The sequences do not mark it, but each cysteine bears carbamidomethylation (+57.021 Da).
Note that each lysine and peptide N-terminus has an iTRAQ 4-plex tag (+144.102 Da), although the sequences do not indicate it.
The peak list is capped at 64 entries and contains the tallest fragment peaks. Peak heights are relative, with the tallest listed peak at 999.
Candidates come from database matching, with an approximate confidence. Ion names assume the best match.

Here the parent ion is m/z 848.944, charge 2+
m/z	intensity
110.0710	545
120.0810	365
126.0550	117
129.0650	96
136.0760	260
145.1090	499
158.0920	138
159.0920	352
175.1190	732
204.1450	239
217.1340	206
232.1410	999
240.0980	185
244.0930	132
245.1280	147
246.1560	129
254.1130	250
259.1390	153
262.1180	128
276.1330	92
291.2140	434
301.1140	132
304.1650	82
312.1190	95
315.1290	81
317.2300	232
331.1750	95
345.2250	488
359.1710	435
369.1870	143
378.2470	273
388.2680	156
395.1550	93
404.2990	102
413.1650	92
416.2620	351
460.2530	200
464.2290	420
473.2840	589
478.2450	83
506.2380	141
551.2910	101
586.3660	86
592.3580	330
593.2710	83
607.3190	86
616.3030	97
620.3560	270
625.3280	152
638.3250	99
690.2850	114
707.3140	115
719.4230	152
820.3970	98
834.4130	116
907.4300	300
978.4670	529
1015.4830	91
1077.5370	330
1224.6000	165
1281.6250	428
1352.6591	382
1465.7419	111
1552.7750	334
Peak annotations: {"F immonium": 120.0810, "int AG": 129.0650, "cleaved tag": 145.1090, "y1-NH3": 158.0920, "y1": 175.1190, "a1": 204.1450, "b1": 232.1410, "int NE": 244.0930, "y2-NH3": 259.1390, "int AGF": 276.1330, "int NEG": 301.1140, "int GFV": 304.1650, "a2": 317.2300, "b2": 345.2250, "a3": 388.2680, "b3": 416.2620, "y4": 464.2290, "b4": 473.2840, "a5": 592.3580, "y5": 593.2710, "b5": 620.3560, "y6-NH3": 690.2850, "y6": 707.3140, "b6": 719.4230, "y7": 820.3970, "y8": 907.4300, "y9": 978.4670, "y10": 1077.5370, "y11": 1224.6000, "y12": 1281.6250, "y13": 1352.6591, "y14": 1465.7419}
Likeliest peptide: SIAGFVASINEGMTR (prob. 99%)
Chemical formula: C70[13C]3H121N20[15N]O23S
Calculated mass: 1695.8736 Da
Bonds covered: 12 of 14
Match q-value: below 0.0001
Protein: Piwi-like protein 1 (Piwil1, Q9JMB7)
Observed mass: 1695.873 Da
Residues whose order the peaks leave open: G12-T14

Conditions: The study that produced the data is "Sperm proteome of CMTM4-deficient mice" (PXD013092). This sample is of Mus musculus origin. Sample conditions: material: sperm; itraq mix: Cmtm4 knockout and wild type. Enzymatic digestion was performed using trypsin. Which instrument? Q Exactive.